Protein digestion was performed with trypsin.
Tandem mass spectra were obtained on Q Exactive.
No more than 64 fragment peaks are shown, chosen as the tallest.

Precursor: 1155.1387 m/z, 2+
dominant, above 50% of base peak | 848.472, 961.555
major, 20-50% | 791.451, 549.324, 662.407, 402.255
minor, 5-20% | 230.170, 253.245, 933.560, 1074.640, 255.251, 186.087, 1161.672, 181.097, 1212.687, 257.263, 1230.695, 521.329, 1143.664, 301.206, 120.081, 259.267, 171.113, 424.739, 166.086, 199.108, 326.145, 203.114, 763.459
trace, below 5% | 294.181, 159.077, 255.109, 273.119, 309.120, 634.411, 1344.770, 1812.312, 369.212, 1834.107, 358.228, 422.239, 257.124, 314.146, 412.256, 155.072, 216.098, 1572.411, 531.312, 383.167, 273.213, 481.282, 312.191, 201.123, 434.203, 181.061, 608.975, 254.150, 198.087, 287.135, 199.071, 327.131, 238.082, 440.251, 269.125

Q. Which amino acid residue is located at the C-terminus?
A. F = phenylalanine.

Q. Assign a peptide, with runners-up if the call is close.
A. {"(tmt)-ATFLEGIISSLPTLGAGQSAF": "99%"}

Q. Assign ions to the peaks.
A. imm. F = 120.08, int. SA = 159.08, y1 = 166.09, int. GI = 171.11, int. PT-H2O = 181.10, int. GQ = 186.09, int. QS-H2O = 198.09, int. PT = 199.11, int. IS = 201.12, int. QS = 216.10, whole tag = 230.17, int. GQS-H2O = 255.11, int. AGQ = 257.12, int. QSA-H2O = 269.13, int. GQS = 273.12, a1 = 273.21, int. QSA = 287.14, int. LPT-H2O = 294.18, b1 = 301.21, int. LPT = 312.19, int. GAGQ = 314.15, int. PTLG = 369.21, b2 = 402.26, y4-H2O = 434.20, int. PTLGA = 440.25, a3 = 521.33, b3-H2O = 531.31, b3 = 549.32, a4 = 634.41, b4 = 662.41, a5 = 763.46, b5 = 791.45, b6 = 848.47, a7 = 933.56, b7 = 961.56, b8 = 1074.64, b9-H2O = 1143.66, b9 = 1161.67, b10-H2O = 1230.70

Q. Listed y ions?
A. y1.